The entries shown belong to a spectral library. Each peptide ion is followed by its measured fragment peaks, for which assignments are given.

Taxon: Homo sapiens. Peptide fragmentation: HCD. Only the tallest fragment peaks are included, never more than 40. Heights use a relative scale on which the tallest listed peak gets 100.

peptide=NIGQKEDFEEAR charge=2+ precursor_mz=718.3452
111.7566/3  129.1024/10
131.8501/3  132.1641/3
141.1021/7  175.1186/11(y1)
177.8257/4  183.1128/7
200.1397/100(a2)  211.1075/7(b2-NH3)
228.1349/42(b2)  241.5708/4
246.1562/40(y2)  285.1567/6(b3)
302.1827/9  361.2190/11
375.1971/9(y3)  476.2486/6
504.2391/6(y4)  512.2405/9(y8++)
567.2604/6(y9-H2O++)  604.7807/58(y10++)
621.7658/9  651.3124/33(y5)
661.3212/31(y11++)  666.3121/22
700.8311/19  709.3353/9(parent-H2O++)
709.8317/72(parent-NH3++)  766.3359/31(y6)
785.3812/9(b7)  895.3824/59(y7)
1023.4774/69(y8)  1135.4838/8
1151.5402/20(y9)  1208.5537/90(y10)
1210.5856/10  1428.3065/8
Posterior probability: 99%

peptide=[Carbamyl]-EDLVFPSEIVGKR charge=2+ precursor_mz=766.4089
112.0507/3  120.0808/13(imm F)
129.1025/4  136.0617/4
138.2651/2  145.0600/4(a1)
152.0561/5  160.9512/2
173.0555/26(b1)  173.1282/4
175.1185/21(y1)  201.1226/4(internal DL-CO)
229.1183/4(internal DL)  234.4669/4
245.0759/3  288.0821/72(b2)
288.7243/2  328.1865/3(internal DLV)
358.1633/2  360.2310/3(y3)
373.1711/50(a3)  401.1658/91(b3)
443.1945/2  443.2603/9(y8++)
459.3017/3(y4)  500.2331/15(b4)
516.7931/4(y9++)  572.3859/5(y5)
701.4230/3(y6)  714.2043/3
788.4597/10(y7)  867.4907/4
885.5126/100(y8)  1015.5552/3(y9-NH3)
1032.3812/4  1032.5801/75(y9)
1034.5745/14  1131.6603/27
1132.6429/12  1197.3969/3
Posterior probability: 99%

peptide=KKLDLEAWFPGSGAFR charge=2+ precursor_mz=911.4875
120.0810/5(imm F)  129.1022/24
175.1189/9(y1)  197.1652/5
201.1231/4(internal LD-CO)  205.1336/5
213.1598/6  222.1599/7
224.1761/7  229.1176/4(internal LD)
257.1969/12(b2)  352.2702/8(b3-H2O)
370.2806/10(b3)  385.2076/4
450.2483/4(y4)  467.2969/4(b4-H2O)
485.3078/13(b4)  594.3019/6(y6)
598.3893/10(b5)  631.3193/6
674.3229/10(y7-NH3)  691.3506/100(y7)
709.4246/4(b6-H2O)  727.4313/11(b6)
798.4711/9(b7)  821.3999/5(y8-NH3)
838.4196/52(y8)  847.4365/10(y15++)
902.9747/7(parent-NH3++)  984.5479/13(b8)
1003.5312/4  1024.4980/54(y9)
1095.5353/60(y10)  1131.6161/16(b9)
1206.5675/4(y11-H2O)  1224.5808/33(y11)
1337.6644/26(y12)  1339.6918/5
1452.6860/19(y13)  1565.7733/24(y14)
Posterior probability: 99%

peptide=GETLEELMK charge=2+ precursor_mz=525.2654
124.0401/6  129.1028/8(y1-H2O)
130.0871/8(y1-NH3)  136.0761/4
141.0664/28  143.1187/6
147.1135/20(y1)  159.0772/63(a2)
169.1344/4  170.0461/4
187.0722/77(b2)  187.1450/29(internal TL-CO)
197.1290/7(internal TL-H2O)  215.1402/18(internal TL)
235.1450/5  270.1103/16(b3-H2O)
278.1544/20(y2)  288.1200/25(b3)
355.1992/14  372.1779/9(internal LEE)
381.7075/7(y6++)  383.1927/8(b4-H2O)
385.2202/4  391.2386/12(y3)
393.2179/5  423.2281/14(y7-H2O++)
432.2318/19(y7++)  473.2262/5(internal ETLE)
478.7446/4  507.2531/15
516.2601/66(parent-H2O++)  520.2822/24(y4)
586.3121/4  631.3137/9(y5-H2O)
649.3251/100(y5)  754.3634/6(b7-H2O)
762.4096/58(y6)  785.4349/4
863.4580/100(y7)  877.4432/4
Posterior probability: 99%

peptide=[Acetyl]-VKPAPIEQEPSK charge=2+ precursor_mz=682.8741
117.1024/8  126.0913/60
129.1023/14(y1-H2O)  141.1020/9(internal PA-CO)
169.0968/8(internal PA)  175.1185/3
183.1488/17  199.1070/4
253.1546/19(b2-NH3)  270.1807/59(b2)
314.1676/3(y3-NH3)  331.1966/15(y3)
336.2030/3  339.2026/5
353.2186/4  356.1230/3
375.2337/4  431.9435/9
438.2716/3(b4)  450.2337/3
464.2425/30(y8++)  468.2412/3
507.2899/3  508.2816/3
514.2245/10  549.2959/3
571.2744/3(y5-NH3)  588.2988/9(y5)
597.2856/9(internal PIEQE)  616.3077/3
654.3305/9  665.3953/23
666.3827/3  699.3293/3(y6-H2O)
717.3424/12(y6)  765.3779/13
927.4763/51(y8)  998.5275/5
1095.5664/100(y10)  1134.5883/3
Posterior probability: 98%